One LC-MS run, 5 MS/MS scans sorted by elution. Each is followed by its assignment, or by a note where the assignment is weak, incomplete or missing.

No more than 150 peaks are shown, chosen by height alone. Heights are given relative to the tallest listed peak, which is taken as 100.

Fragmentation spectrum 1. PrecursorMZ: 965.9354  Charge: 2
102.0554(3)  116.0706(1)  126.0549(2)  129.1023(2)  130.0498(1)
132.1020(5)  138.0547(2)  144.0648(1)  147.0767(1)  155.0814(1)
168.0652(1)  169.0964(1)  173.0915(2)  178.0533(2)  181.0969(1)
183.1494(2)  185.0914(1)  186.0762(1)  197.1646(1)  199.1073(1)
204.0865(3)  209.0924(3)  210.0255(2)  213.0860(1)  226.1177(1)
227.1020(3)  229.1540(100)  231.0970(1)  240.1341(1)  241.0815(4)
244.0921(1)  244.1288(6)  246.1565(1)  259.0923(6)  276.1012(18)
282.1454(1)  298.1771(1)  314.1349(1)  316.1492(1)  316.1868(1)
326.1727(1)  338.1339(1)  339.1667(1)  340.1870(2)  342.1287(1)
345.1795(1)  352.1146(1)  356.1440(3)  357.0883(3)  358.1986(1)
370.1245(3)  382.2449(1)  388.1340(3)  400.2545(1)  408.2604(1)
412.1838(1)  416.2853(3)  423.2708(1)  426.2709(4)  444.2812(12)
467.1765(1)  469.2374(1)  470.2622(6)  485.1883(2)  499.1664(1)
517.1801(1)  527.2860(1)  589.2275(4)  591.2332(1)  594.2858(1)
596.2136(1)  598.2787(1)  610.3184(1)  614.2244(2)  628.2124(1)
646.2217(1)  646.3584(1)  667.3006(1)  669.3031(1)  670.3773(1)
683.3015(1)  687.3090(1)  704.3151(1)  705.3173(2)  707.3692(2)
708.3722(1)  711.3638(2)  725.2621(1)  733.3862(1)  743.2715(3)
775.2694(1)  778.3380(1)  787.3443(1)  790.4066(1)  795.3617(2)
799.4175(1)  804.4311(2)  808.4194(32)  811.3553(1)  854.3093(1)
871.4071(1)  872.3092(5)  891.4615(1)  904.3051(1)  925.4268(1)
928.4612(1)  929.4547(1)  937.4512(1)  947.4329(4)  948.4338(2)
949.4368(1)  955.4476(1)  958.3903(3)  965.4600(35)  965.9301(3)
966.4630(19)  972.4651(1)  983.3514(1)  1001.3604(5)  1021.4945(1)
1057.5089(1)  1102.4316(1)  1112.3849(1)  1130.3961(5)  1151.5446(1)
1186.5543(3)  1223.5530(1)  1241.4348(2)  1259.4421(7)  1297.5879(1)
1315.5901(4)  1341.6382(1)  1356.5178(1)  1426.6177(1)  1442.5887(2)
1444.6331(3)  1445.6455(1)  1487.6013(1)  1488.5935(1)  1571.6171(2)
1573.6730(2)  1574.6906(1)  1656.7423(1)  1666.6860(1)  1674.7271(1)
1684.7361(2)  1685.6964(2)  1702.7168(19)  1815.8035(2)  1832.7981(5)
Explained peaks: 229.1540 -> y_2, 1702.7168 -> b_14, 444.2812 -> b_4, 259.0923 -> internal EE, 132.1020 -> y_1, 426.2709 -> b_4-H2O, 241.0815 -> internal EE-H2O, 1315.5901 -> b_11, 388.1340 -> internal EEE, 209.0924 -> internal PE-H2O, 743.2715 -> internal PEEEEE, 227.1020 -> internal PE, 1186.5543 -> b_10, 356.1440 -> internal PEE, 102.0554 -> imm. E, 370.1245 -> internal EEE-H2O, 1444.6331 -> b_12, 965.9301 -> parent 2+, 416.2853 -> a_4, 1573.6730 -> b_13, 340.1870 -> y_3-H2O, 485.1883 -> internal PEEE, 1685.6964 -> b_14-NH3, 298.1771 -> internal TTI-H2O, 1487.6013 -> y_12, 1057.5089 -> b_9, 1297.5879 -> b_11-H2O, 231.0970 -> internal EE-CO, 1674.7271 -> a_14, 799.4175 -> b_7, 670.3773 -> b_6, 316.1868 -> internal TTI, 517.1801 -> internal EEEE, 1426.6177 -> b_12-H2O, 199.1073 -> internal PE-CO, 1445.6455 -> b_12 iso1, 928.4612 -> b_8, 787.3443 -> b_13 2+, 778.3380 -> b_13-H2O 2+, 598.2787 -> y_5-H2O, 338.1339 -> internal PEE-H2O, 1488.5935 -> y_12 iso1, 358.1986 -> y_3
Ranked matches:
* KTTIPEEEEEEEEEPI (high, 99%)
Formula: C81H127N17O37
Cleavages seen: 11 of 15
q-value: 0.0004
Source protein: Lamin-B1 (Lmnb1, P14733)

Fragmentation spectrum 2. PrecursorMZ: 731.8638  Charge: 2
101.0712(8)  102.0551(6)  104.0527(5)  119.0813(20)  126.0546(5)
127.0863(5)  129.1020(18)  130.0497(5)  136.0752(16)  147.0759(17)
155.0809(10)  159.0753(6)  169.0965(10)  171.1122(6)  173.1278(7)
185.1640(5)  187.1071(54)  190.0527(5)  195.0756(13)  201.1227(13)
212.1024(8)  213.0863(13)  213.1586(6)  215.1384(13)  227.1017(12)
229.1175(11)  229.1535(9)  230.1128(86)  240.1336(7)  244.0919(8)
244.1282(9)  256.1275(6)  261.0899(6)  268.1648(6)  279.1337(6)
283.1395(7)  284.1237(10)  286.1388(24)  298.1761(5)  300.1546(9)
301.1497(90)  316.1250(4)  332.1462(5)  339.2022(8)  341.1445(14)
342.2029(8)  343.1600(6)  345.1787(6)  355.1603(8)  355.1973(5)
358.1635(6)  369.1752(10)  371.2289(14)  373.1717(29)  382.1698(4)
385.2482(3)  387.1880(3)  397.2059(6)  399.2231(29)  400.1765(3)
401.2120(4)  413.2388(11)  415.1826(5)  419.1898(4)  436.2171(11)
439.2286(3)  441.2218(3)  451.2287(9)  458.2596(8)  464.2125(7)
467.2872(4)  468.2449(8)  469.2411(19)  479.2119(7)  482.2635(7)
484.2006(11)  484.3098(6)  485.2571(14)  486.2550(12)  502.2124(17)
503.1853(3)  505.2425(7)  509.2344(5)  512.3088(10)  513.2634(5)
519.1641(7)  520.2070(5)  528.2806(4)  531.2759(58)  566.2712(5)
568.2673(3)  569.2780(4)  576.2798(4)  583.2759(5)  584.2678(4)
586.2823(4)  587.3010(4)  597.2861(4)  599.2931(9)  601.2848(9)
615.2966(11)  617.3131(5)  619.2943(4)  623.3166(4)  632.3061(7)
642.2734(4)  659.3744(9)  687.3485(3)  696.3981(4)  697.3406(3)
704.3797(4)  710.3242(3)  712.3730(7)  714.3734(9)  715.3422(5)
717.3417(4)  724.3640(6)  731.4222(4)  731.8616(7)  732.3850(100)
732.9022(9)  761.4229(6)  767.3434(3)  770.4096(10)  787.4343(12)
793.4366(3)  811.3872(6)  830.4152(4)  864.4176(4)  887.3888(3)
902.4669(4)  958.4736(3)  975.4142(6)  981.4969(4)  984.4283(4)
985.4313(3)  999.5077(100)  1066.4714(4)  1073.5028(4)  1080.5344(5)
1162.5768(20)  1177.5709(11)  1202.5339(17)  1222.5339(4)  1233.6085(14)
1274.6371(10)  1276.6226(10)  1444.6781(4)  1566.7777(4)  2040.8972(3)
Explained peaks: 999.5077 -> y_10, 301.1497 -> b_3, 230.1128 -> b_2, 531.2759 -> y_6, 1162.5768 -> y_11, 469.2411 -> internal PDQK, 136.0752 -> imm. Y, 1233.6085 -> y_12, 341.1445 -> internal PDQ, 213.0863 -> b_2-NH3, 787.4343 -> y_8, 436.2171 -> a_4, 770.4096 -> y_8-NH3, 284.1237 -> b_3-NH3, 659.3744 -> y_7, 212.1024 -> b_2-H2O, 101.0712 -> imm. Q, 731.8616 -> parent 2+, 283.1395 -> b_3-H2O, 464.2125 -> b_4, 343.1600 -> internal PGTS, 171.1122 -> y_2-H2O, 256.1275 -> internal PGT, 513.2634 -> y_6-H2O, 617.3131 -> y_12 2+, 981.4969 -> y_10-H2O, 623.3166 -> internal PDQKPG
Ranked matches:
* TQAYPDQKPGTSGL (fairly high, 90%)
Formula: C63H99N17O23
Cleavages seen: 6 of 13
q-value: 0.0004
Source protein: Phosphoglucomutase-1 (Pgm1, Q9D0F9)

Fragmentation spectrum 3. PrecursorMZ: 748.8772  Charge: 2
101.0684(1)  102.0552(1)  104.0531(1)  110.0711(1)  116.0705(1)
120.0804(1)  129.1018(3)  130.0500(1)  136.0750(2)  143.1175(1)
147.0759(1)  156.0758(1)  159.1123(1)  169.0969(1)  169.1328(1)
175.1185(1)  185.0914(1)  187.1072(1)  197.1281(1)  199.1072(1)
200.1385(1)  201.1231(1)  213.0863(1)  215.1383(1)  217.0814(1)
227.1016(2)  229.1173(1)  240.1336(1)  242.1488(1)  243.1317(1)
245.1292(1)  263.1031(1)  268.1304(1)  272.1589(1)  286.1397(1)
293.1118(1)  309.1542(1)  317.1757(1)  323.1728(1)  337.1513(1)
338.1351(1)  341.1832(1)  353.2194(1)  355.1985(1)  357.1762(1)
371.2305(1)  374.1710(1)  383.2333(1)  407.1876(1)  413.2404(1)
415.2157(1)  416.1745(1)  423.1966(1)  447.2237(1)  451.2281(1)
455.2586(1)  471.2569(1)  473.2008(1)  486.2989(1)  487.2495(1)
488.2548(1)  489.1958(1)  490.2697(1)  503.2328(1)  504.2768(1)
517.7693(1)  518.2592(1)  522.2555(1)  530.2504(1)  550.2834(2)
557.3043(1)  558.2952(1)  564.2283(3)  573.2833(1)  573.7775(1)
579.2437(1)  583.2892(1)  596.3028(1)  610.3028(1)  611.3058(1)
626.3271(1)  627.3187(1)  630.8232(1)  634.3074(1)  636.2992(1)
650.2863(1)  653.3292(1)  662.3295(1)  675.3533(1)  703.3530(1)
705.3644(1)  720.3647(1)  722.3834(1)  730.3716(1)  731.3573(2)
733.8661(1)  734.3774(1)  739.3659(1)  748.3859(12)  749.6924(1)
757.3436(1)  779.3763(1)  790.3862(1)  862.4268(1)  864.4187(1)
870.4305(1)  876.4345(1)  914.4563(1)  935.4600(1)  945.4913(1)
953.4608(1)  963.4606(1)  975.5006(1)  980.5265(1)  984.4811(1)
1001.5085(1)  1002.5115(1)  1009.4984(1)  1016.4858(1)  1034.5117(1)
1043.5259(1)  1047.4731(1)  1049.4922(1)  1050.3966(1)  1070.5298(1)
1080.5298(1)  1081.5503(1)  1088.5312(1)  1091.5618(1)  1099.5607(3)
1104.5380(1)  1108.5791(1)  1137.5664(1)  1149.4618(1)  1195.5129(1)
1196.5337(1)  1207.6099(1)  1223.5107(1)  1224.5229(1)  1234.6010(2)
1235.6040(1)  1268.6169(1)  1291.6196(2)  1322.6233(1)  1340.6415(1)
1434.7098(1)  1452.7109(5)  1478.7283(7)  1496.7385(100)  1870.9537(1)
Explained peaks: 1496.7385 -> parent, 1291.6196 -> y_13-NH3, 1234.6010 -> y_12-NH3, 120.0804 -> imm. F, 175.1185 -> y_1, 757.3436 -> y_7, 870.4305 -> y_8, 1322.6233 -> b_14, 245.1292 -> y_2-NH3, 1009.4984 -> y_9-NH3, 722.3834 -> b_8-H2O, 583.2892 -> y_5, 1088.5312 -> b_12, 627.3187 -> b_7, 626.3271 -> y_12 2+, 610.3028 -> b_7-NH3, 1001.5085 -> b_11, 1235.6040 -> y_12-NH3 iso1, 1080.5298 -> y_10-NH3, 611.3058 -> b_7-NH3 iso1, 1137.5664 -> y_11-NH3, 1070.5298 -> b_12-H2O, 984.4811 -> b_11-NH3, 914.4563 -> b_10
Ranked matches:
* TSGPGARISSSSFSR (low, 60%)

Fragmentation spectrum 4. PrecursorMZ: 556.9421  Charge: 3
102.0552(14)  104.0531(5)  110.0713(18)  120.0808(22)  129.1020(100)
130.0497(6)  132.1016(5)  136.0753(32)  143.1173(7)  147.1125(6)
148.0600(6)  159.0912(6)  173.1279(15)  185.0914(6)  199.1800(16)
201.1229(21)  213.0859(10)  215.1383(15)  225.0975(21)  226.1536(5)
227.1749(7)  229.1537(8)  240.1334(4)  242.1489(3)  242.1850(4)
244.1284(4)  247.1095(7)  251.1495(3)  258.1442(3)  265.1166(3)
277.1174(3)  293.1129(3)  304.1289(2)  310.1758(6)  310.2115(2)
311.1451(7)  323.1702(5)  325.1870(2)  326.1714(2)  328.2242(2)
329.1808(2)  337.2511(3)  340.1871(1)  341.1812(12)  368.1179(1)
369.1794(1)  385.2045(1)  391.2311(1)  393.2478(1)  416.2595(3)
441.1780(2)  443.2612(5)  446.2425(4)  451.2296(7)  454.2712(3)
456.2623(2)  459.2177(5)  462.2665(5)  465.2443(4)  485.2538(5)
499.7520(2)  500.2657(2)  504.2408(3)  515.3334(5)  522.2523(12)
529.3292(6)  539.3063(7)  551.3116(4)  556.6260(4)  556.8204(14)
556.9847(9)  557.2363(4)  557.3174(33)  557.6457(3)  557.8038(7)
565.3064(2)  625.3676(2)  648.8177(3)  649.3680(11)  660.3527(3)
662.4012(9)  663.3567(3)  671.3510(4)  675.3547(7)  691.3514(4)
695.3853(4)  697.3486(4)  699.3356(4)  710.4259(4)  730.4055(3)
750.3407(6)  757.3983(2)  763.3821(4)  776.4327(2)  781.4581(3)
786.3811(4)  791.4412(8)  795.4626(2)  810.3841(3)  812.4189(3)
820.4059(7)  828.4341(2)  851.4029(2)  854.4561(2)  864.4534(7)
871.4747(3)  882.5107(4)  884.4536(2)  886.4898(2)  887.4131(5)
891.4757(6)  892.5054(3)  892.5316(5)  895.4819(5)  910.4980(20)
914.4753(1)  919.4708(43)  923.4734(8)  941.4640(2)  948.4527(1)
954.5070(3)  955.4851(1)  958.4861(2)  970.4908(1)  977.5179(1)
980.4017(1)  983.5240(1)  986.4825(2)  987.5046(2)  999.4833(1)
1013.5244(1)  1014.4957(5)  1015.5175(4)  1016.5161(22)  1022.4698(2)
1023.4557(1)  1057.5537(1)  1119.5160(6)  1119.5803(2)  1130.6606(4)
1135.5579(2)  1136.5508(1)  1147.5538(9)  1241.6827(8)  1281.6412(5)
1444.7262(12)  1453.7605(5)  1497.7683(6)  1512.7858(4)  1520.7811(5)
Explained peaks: 919.4708 -> b_9, 136.0753 -> imm. Y, 1016.5161 -> b_10, 225.0975 -> b_2, 110.0713 -> imm. H, 341.1812 -> internal PDK, 1444.7262 -> y_13, 522.2523 -> y_4, 1147.5538 -> b_11, 451.2296 -> b_9-H2O 2+, 820.4059 -> b_8, 891.4757 -> a_9, 310.1758 -> y_2, 750.3407 -> y_6, 104.0531 -> imm. M, 763.3821 -> b_7, 551.3116 -> b_5, 504.2408 -> y_4-H2O, 499.7520 -> b_10-H2O 2+, 441.1780 -> internal PMPD, 999.4833 -> b_10-NH3
Ranked matches:
* SHLGRPDGVPMPDKY (high, 99%)
Formula: C73H113N21O22S
Cleavages seen: 8 of 14
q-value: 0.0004
Source protein: Phosphoglycerate kinase 1 (Pgk1, P09411)

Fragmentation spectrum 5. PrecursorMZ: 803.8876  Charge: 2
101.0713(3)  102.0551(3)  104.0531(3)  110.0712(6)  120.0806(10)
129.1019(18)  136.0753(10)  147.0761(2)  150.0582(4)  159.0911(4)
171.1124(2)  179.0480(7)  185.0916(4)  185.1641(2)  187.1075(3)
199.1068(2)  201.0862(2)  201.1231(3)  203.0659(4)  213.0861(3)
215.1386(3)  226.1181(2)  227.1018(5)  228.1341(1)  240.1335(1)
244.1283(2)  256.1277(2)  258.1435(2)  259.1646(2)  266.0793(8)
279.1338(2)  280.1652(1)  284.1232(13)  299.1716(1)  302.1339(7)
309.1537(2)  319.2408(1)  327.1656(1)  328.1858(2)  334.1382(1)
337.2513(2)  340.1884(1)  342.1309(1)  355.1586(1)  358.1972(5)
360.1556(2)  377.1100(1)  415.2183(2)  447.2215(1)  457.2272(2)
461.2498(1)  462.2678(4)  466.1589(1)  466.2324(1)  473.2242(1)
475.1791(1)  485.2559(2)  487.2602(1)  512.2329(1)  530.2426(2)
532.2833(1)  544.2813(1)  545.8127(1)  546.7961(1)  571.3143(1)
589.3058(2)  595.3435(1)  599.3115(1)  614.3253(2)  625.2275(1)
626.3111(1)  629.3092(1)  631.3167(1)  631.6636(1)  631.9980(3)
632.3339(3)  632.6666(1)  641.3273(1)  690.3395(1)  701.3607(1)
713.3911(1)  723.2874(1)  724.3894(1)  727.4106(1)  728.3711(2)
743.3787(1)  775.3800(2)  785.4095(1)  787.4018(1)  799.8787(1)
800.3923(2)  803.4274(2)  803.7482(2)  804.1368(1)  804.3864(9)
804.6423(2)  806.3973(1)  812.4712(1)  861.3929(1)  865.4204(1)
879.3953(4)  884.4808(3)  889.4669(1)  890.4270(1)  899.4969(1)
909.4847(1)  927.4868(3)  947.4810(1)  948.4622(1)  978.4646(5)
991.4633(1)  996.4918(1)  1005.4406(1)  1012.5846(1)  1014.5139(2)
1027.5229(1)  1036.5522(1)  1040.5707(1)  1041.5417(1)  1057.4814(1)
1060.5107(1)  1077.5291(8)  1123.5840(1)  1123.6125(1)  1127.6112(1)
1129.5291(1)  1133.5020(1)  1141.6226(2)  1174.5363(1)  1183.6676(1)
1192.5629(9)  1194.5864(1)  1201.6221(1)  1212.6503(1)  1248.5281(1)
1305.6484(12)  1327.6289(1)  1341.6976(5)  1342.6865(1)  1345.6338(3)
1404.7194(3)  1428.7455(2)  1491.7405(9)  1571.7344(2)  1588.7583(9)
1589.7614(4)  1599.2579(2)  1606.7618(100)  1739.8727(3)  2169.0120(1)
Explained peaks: 1606.7618 -> parent, 284.1232 -> b_3-H2O, 1305.6484 -> y_11, 1192.5629 -> y_10, 1491.7405 -> y_13, 266.0793 -> y_2, 1077.5291 -> y_9, 179.0480 -> y_1, 302.1339 -> b_3, 978.4646 -> y_8, 1341.6976 -> b_12, 879.3953 -> y_7, 203.0659 -> b_2, 102.0551 -> imm. E, 1404.7194 -> y_12, 884.4808 -> b_8, 1428.7455 -> b_13, 1141.6226 -> b_10, 530.2426 -> b_5, 328.1858 -> internal VLD, 415.2183 -> b_4, 728.3711 -> b_7, 1123.6125 -> b_10-H2O, 629.3092 -> b_6, 1012.5846 -> b_9, 571.3143 -> b_10 2+, 1060.5107 -> y_9-NH3, 1212.6503 -> b_11, 512.2329 -> b_5-H2O, 377.1100 -> y_3-H2O, 723.2874 -> y_6, 1174.5363 -> y_10-H2O, 861.3929 -> y_7-H2O, 466.1589 -> y_4
Ranked matches:
* DSVLDVVRKEAESC(cam) (high, 99%)
Formula: C65H111N19O26S
Cleavages seen: 13 of 13
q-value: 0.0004

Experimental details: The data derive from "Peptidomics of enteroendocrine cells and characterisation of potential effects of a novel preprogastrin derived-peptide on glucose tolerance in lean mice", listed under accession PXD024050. Species: Mus musculus. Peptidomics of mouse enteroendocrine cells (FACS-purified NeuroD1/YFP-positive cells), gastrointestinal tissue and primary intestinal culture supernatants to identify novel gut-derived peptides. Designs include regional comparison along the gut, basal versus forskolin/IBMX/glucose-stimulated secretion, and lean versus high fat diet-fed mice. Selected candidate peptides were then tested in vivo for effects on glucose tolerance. The workflow contained no protease digestion step. The mass spectrometer was Q Exactive.